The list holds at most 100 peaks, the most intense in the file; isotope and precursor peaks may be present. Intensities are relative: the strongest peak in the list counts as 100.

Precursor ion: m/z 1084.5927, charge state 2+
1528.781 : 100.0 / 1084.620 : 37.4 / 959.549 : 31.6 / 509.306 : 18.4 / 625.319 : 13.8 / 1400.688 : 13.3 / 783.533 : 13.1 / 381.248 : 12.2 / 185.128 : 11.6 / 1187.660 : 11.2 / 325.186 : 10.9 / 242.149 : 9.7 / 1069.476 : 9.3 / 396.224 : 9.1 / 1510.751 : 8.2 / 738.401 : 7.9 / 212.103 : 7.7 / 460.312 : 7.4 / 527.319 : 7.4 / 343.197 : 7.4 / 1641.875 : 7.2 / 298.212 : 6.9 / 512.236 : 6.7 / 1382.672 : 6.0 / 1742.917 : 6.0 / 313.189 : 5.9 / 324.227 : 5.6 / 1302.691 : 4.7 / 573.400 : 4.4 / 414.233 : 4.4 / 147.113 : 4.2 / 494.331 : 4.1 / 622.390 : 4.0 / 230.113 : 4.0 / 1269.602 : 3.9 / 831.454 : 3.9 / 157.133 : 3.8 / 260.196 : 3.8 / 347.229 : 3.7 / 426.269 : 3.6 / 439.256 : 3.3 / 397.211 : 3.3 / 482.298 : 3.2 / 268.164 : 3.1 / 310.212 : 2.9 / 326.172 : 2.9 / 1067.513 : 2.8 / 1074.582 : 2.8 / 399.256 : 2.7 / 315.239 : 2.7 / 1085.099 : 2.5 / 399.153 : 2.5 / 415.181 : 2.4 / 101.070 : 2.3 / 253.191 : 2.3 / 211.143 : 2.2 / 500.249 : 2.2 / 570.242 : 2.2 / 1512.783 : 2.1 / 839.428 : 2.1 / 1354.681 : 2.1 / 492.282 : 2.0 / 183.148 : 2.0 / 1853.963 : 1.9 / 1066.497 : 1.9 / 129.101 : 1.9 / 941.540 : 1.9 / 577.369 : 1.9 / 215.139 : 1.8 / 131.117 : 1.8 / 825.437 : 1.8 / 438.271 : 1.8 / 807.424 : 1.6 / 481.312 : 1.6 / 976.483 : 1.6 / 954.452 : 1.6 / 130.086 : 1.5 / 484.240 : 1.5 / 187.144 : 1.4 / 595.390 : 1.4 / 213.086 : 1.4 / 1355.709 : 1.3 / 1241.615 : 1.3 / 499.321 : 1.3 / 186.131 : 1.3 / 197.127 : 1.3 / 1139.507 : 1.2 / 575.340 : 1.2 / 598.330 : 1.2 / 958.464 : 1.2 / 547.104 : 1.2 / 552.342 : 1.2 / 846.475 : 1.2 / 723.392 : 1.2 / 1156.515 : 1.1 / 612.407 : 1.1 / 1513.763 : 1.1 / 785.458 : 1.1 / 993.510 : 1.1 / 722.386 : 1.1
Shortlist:
* LALQTIPEDLDLRDDSLLK 99%
Mods: none; Formula: C95H162N24O33; Monoisotopic mass: 2167.1736 Da; Error: -1.3 ppm; Intensity explained: 56%; Observed mass: 2167.171 Da; Order not fixed by the main ion series: L1-A2, P7-E8, R13-D14, S16-L17
Fragment annotation: 101.070 = immonium Q; 129.101 = y1-H2O; 130.086 = y1-NH3; 147.113 = y1; 157.133 = a2; 183.148 = int(IP-CO); 185.128 = b2; 186.131 = b2 isotope; 187.144 = int(TI-CO); 197.127 = int(TI-H2O); 211.143 = int(IP); 212.103 = int(QT-H2O); 215.139 = int(TI); 230.113 = int(QT); 242.149 = int(LQ); 260.196 = y2; 298.212 = b3; 313.189 = int(ALQ); 325.186 = int(LQT-H2O); 343.197 = int(LQT); 414.233 = int(ALQT); 426.269 = b4; 460.312 = y4; 499.321 = a5; 500.249 = int(DLRD); 509.306 = b5-H2O; 527.319 = b5; 570.242 = int(PEDLD); 575.340 = y5; 622.390 = b6-H2O; 846.475 = y7; 941.540 = y8-H2O; 959.549 = y8; 1074.582 = y9; 1187.660 = y10; 1302.691 = y11; 1528.781 = y13; 1641.875 = y14; 1742.917 = y15; 1853.963 = y16-NH3

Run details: Enzymatic digestion was performed using trypsin. Data acquired on Orbitrap Fusion Lumos.